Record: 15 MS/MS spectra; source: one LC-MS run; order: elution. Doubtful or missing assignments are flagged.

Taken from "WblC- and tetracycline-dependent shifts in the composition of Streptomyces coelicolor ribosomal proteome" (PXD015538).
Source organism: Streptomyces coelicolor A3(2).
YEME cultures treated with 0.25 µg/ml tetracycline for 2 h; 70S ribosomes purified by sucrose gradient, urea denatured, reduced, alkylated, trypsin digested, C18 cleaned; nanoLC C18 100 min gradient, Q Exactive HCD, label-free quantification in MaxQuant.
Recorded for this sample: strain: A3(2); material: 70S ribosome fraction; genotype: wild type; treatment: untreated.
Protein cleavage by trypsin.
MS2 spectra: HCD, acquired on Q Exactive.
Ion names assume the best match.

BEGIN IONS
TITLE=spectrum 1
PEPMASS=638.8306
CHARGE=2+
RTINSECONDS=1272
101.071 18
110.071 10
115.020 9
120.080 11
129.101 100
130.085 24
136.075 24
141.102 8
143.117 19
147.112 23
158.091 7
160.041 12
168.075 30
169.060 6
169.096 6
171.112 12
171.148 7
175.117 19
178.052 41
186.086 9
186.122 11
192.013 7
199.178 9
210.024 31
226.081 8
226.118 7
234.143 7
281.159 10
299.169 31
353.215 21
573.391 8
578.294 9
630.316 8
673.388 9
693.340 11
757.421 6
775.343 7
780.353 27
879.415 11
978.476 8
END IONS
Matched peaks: y1 +K = 147.112; y4 +K[Carbamidomethyl]MD = 578.294; y6 +SD = 780.353; y7 +V = 879.415; y8 +V = 978.476; b2 +QG = 186.086; b3 +L = 299.169; y1-H2O = 129.101; y1-NH3 = 130.085; b2-H2O = 168.075; b2-NH3 = 169.060; b3-H2O = 281.159; a1 = 101.071; a2 = 158.091; parent-NH3++ = 630.316
Peptide: QGLVVSDK[Carbamidomethyl]MDK
Confidence: about even
Runners-up: QGLVVSDKM[Carbamidomethyl]DK, less likely; QGLVVSDKMD[Carbamidomethyl]K, less likely
The fragments leave the site open.

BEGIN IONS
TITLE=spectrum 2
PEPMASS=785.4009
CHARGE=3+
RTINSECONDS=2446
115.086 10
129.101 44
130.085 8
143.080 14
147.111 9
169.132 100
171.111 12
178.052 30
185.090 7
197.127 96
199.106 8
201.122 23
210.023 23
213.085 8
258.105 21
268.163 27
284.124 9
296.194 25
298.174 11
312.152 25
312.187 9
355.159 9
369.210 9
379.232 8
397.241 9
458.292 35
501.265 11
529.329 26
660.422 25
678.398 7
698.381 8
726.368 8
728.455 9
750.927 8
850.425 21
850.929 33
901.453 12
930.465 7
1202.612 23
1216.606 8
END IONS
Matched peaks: y1 +K = 147.111; y4 +PTL = 458.292; y5 +A = 529.329; y7 +AK = 728.455; y12 = 1202.612; y17++ = 850.425; b2 +AA = 143.080; b3 +D = 258.105; b4 +P = 355.159; y1-H2O = 129.101; y1-NH3 = 130.085; a2 = 115.086; internal PVA = 268.163; internal PVV = 296.194; internal VTP = 298.174; internal DPV = 312.152; internal PTL = 312.187; internal TPVA = 369.210; internal PVVT = 397.241; y17++ isotope = 850.929
Peptide: AADPVVTPVATEGADAC[Carbamidomethyl]AKAPTLK picked at isotope +1
Confidence: highly likely
Modifications: carbamidomethylation on C17; Chemical formula: C101H169N27O35S; Monoisotopic mass: 2352.1995 Da

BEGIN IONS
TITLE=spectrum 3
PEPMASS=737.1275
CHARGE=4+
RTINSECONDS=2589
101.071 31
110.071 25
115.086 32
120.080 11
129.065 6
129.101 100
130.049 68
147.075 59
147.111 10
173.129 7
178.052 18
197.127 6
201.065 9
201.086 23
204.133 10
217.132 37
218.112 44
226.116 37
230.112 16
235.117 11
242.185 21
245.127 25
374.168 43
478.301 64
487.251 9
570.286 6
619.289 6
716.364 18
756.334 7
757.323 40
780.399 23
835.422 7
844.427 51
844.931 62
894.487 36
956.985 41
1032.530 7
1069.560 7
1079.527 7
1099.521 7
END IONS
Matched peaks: y1 +Q = 147.075; y2 +A = 218.112; y9 = 1032.530; b2 +LK = 242.185; b9 = 1069.560; b13++ = 716.364; b14++ +Q = 780.399; b15++ +Q = 844.427; b17++ +PQ = 956.985; y1-H2O = 129.065; y1-NH3 = 130.049; y2-NH3 = 201.086; b15-H2O++ = 835.422; internal PFE = 374.168; internal PFEI = 487.251; internal PHGAQQ = 619.289; imm. Q = 101.071; imm. H = 110.071; imm. F = 120.080; b15++ isotope = 844.931
Peptide: LKVYKGDQHPHGAQQPQPFEITQVAQ picked at isotope +1
Confidence: highly likely
Modifications: none; Chemical formula: C132H202N38O39; Monoisotopic mass: 2943.4991 Da

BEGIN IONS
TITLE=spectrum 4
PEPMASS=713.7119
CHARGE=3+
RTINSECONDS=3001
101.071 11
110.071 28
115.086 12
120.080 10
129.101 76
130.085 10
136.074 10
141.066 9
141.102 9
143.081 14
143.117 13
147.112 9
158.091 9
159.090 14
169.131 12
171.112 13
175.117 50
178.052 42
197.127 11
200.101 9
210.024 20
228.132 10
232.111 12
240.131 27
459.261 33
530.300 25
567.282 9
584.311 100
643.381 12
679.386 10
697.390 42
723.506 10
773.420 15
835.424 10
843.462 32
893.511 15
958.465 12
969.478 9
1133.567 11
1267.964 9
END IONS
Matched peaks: y1 +R = 175.117; y4 +GVQ = 459.261; y5 +A = 530.300; y6 +L = 643.381; y8 +AE = 843.462; b6 = 584.311; b7 +I = 697.390; b9 +PV = 893.511; y1-NH3 = 158.091; b6-NH3 = 567.282; b7-H2O = 679.386; internal GI-CO = 143.117; internal PV-CO = 169.131; internal GI = 171.112; internal PV = 197.127; internal VQ = 228.132; imm. Q = 101.071
Peptide: RAGIADIPVTGQDAELAGVQR picked at isotope +2
Confidence: more likely than not
Runners-up: RAGIADIPVTGQ[Deamidated]DAELAGVQR picked at isotope +1, less likely
Either deamidation, or the instrument picked a heavier isotope.

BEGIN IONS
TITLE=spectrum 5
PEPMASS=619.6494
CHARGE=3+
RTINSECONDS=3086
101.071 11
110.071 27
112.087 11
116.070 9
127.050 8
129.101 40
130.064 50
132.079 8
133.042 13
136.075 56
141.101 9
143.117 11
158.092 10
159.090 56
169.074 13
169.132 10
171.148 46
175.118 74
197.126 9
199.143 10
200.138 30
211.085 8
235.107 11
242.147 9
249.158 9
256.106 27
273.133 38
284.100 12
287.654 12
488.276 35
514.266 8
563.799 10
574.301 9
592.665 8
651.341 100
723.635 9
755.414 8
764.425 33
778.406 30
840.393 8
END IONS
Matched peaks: y1 +R = 175.118; y5 = 574.301; y5++ = 287.654; y10++ = 514.266; y11++ +V = 563.799; y15++ = 778.406; y1-NH3 = 158.092; y8-NH3 = 840.393; b2-NH3 = 284.100; a2 = 273.133; internal AVA = 242.147; imm. Q = 101.071; imm. R-NH3 = 112.087; imm. W = 159.090
Peptide: NWSTQLVAVAPDGGERR picked at isotope +1
Confidence: highly likely
Modifications: none; Chemical formula: C79H126N26O26; Monoisotopic mass: 1854.9337 Da

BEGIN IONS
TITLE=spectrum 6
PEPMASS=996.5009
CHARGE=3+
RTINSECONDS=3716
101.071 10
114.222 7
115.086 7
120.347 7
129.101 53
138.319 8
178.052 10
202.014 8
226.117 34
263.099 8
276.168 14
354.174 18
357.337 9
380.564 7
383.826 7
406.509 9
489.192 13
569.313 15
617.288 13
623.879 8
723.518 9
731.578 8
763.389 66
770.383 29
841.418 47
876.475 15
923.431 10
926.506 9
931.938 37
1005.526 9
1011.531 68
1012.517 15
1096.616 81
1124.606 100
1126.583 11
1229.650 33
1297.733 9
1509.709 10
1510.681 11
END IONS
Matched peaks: y4++ = 276.168; y6 +PD = 763.389; y7 +L = 876.475; y8 +E = 1005.526; y13 = 1509.709; y16++ +PQQ = 931.938; b6 = 569.313; b9 +SGG = 770.383; b10 +A = 841.418; b12 +LG = 1011.531; b13 +L = 1124.606; y1-H2O = 129.101; y16-NH3++ = 923.431; a13 = 1096.616; internal PQ = 226.117; internal DF = 263.099; internal PQQ = 354.174; internal PDEF = 489.192; internal PDEFK = 617.288; imm. Q = 101.071
Peptide: RAAAAQSGGALGLPQQGGQDFELPDEFKK picked at isotope +1
Confidence: highly likely
Modifications: none; Chemical formula: C130H204N38O43; Monoisotopic mass: 2985.4944 Da

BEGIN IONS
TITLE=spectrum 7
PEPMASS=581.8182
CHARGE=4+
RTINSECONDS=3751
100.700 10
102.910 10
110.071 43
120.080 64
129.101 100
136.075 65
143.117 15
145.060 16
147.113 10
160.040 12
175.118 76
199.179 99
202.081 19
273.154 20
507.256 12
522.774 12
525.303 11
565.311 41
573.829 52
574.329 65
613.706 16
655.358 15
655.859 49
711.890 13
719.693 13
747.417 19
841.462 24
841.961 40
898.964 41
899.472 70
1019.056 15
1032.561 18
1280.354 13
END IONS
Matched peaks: y1 +R = 175.118; y9++ = 525.303; y10++ +P = 573.829; y11++ +Y = 655.358; y12++ +L = 711.890; y13++ +A = 747.417; y15++ +ST = 841.462; y16++ +D = 898.964; y9-NH3 = 1032.561; y10-NH3++ = 565.311; a2 = 199.179; internal SG = 145.060; internal SGG = 202.081; imm. F = 120.080; imm. Y = 136.075; y10++ isotope = 574.329; y11++ isotope = 655.859; y15++ isotope = 841.961; y16++ isotope = 899.472
Peptide: ILSGGVDSTALYPPKRFFGAAR picked at isotope +1
Confidence: highly likely
Modifications: none; Chemical formula: C107H167N29O29; Monoisotopic mass: 2322.2485 Da

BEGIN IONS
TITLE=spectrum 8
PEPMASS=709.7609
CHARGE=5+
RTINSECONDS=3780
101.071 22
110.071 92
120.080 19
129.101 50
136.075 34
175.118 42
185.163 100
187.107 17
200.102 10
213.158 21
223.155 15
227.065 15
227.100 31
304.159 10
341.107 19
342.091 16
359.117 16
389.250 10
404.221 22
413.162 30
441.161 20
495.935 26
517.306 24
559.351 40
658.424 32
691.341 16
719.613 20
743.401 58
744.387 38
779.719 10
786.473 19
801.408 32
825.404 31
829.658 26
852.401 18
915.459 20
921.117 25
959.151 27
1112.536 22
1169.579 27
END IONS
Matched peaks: y1 +R = 175.118; y3 +IT = 389.250; y6 +PEE = 744.387; y7 +G = 801.408; y13++ = 743.401; y13+++ = 495.935; y19++ = 1112.536; y20+++ +I = 779.719; y21+++ +H = 825.404; y24+++ +SSI = 921.117; b2 +LV = 213.158; a2 = 185.163; internal PE = 227.100; internal QDD = 359.117; internal GPEE = 413.162; imm. Q = 101.071; imm. H = 110.071
Peptide: LVQDDVLSSIHIEEHEVDARDTKLGPEEITR picked at isotope +1
Confidence: highly likely
Modifications: none; Chemical formula: C151H247N43O55; Monoisotopic mass: 3542.7853 Da

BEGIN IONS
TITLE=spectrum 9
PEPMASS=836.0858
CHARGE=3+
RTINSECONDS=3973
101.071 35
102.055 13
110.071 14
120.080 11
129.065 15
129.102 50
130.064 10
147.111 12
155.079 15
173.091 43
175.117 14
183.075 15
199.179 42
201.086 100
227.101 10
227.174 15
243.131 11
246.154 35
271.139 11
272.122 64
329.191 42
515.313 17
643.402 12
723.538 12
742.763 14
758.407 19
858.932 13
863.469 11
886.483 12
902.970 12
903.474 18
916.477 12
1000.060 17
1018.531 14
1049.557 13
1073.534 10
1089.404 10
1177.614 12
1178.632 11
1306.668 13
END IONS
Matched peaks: y1 +R = 175.117; y2 +A = 246.154; y7 = 758.407; y9 +YK = 1049.557; y10 +Q = 1177.614; y11 +E = 1306.668; y16++ = 902.970; b2 +AE = 201.086; b3 +A = 272.122; y15-NH3++ = 858.932; y19-NH3++ = 1073.534; b2-H2O = 183.075; a2 = 173.091; internal LE = 243.131; internal AAQ = 271.139; imm. Q = 101.071; imm. E = 102.055; y16++ isotope = 903.474
Peptide: AEAAQTEAQSVLEQYKAQLAEAR picked at isotope +1
Confidence: highly likely
Modifications: none; Chemical formula: C106H173N31O39; Monoisotopic mass: 2504.2507 Da

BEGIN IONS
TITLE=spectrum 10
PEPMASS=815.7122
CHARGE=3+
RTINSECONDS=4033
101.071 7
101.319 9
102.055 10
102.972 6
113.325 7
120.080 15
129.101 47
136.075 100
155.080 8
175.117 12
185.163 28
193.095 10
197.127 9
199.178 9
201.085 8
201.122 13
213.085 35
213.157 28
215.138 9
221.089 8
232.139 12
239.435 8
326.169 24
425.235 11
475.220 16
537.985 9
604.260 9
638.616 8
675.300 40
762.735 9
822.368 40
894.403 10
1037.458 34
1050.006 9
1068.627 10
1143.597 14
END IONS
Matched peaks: y1 +R = 175.117; y2 +G = 232.139; y4 +NE = 475.220; y5 +E = 604.260; y6 +A = 675.300; y7 +F = 822.368; y10 +GSA = 1037.458; b2 +VL = 213.157; y17-NH3++ = 894.403; a2 = 185.163; internal YG-CO = 193.095; internal EA = 201.085; internal PD = 213.085; internal YG = 221.089; internal PDL = 326.169; internal PDLV = 425.235; imm. E = 102.055; imm. F = 120.080; imm. Y = 136.075
Peptide: VLEAEPDLVYGGYGSAFAENEGR picked at isotope +2
Confidence: highly likely
Modifications: none; Chemical formula: C108H159N27O38; Monoisotopic mass: 2442.1339 Da

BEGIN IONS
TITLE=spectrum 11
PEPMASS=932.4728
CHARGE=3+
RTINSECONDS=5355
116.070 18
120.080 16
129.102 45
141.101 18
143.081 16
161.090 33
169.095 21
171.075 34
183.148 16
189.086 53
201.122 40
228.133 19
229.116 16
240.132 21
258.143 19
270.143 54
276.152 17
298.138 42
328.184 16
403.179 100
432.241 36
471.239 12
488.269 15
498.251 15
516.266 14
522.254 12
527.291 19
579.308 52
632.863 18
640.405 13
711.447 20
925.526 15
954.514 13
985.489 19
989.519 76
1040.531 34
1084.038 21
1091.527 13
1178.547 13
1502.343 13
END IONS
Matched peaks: y2 +EK = 276.152; y4 +GV = 432.241; y5 +F = 579.308; y9 = 989.519; y20++ = 1040.531; y21++ +S = 1084.038; b2 +ST = 189.086; b4 +VD = 403.179; b5 +I = 516.266; y1-H2O = 129.102; y2-H2O = 258.143; b2-H2O = 171.075; b3-H2O = 270.143; b5-H2O = 498.251; a2 = 161.090; a5 = 488.269; internal PA-CO = 141.101; internal PA = 169.095; internal TV = 201.122; internal DI = 229.116; internal PAE = 298.138; internal VDI = 328.184; imm. F = 120.080
Peptide: STVDILSPAGEKTGSVELPAEIFGVEK with a sodium ion in place of a proton (+21.982 Da) (unlocalised)
Confidence: about even

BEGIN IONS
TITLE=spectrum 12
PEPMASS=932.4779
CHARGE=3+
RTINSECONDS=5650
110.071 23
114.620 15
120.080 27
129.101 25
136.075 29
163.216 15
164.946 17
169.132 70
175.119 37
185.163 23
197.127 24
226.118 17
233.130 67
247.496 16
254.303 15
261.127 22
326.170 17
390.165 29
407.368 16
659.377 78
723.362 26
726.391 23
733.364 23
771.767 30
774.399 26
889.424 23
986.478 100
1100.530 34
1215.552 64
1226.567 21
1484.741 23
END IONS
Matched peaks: y1 +R = 175.119; y6 = 659.377; y7 +D = 774.399; y8 +D = 889.424; y9 +P = 986.478; y10 +N = 1100.530; y11 +D = 1215.552; y14 +GIV = 1484.741; b2 +M[Oxidation]L = 261.127; b3 +E = 390.165; b2-CH4SO = 197.127; b3-CH4SO = 326.170; a2 = 233.130; imm. H = 110.071
Peptide: M[Oxidation]LEEALEHLVKGIVDNPDDVQVASR picked at isotope +2
Confidence: highly likely
Modifications: oxidation on M1; Chemical formula: C119H197N33O42S; Monoisotopic mass: 2792.4015 Da

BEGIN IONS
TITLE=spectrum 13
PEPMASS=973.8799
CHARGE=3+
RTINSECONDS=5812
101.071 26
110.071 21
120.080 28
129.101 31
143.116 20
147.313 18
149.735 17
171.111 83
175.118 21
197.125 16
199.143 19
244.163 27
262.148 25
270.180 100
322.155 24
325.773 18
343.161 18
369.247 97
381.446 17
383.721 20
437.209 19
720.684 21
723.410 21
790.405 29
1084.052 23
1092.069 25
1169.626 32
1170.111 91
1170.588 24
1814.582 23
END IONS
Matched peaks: y1 +R = 175.118; y22++ = 1169.626; b2 +AV = 171.111; b3 +V = 270.180; b4 +V = 369.247; a2 = 143.116
Peptide: AVVVVLGVNDVLNSPELADRDAILTGLR picked at isotope +1
Confidence: less likely
Runners-up: AVVVVLGVNDVLN[Deamidated]SPELADRDAILTGLR, less likely; AVVVVLGVN[Deamidated]DVLNSPELADRDAILTGLR, less likely
Either deamidation, or the instrument picked a heavier isotope.

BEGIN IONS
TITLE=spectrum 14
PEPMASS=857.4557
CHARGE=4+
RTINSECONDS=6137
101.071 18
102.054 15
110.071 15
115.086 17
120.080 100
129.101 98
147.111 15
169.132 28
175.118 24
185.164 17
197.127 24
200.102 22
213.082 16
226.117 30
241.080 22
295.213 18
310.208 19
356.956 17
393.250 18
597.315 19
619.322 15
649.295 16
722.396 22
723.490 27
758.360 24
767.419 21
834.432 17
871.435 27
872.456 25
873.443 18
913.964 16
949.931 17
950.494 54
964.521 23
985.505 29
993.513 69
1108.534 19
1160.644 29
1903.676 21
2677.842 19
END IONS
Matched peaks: y1 +R = 175.118; y4 +HWV = 597.315; y6 +GI = 767.419; y8 +PE = 993.513; y9 +D = 1108.534; imm. Q = 101.071; imm. E = 102.054; imm. H = 110.071; imm. F = 120.080
Peptide: LGIAAALLGDPQVLLFDEPVN[Deamidated]GLDPEGIHWVR picked at isotope +1
Confidence: about even
Runners-up: LGIAAALLGDPQVLLFDEPVNGLDPEGIHWVR picked at isotope +2, less likely
Either deamidation, or the instrument picked a heavier isotope.

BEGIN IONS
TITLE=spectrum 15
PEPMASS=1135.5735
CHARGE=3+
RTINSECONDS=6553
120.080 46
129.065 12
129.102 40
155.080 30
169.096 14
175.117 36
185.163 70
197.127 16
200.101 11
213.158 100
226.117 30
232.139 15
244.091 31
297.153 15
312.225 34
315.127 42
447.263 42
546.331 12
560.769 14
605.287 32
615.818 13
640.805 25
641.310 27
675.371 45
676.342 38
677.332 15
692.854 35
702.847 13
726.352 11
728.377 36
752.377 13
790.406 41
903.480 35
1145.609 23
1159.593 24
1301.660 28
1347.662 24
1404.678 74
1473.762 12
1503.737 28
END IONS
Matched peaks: y1 +R = 175.117; y2 +G = 232.139; y4 +SK = 447.263; y5 +V = 546.331; y6 +E = 675.371; y7 +D = 790.406; y8 +I = 903.480; y10 +EL = 1145.609; y12 +SD = 1347.662; y13 +G = 1404.678; y13++ = 702.847; y14 +V = 1503.737; y14++ = 752.377; b2 +VL = 213.158; b3 +V = 312.225; b11 = 1159.593; b12++ +A = 615.818; b13 +A = 1301.660; b15 +TA = 1473.762; b14-H2O++ = 692.854; b15-H2O++ = 728.377; a2 = 185.163; internal AG = 129.065; internal AAG = 200.101; internal GAD = 244.091; internal AGAD = 315.127; imm. F = 120.080
Peptide: VLVFATGDRAEAATAAGADIVGSDELIDEVSKGR picked at isotope +1
Confidence: about even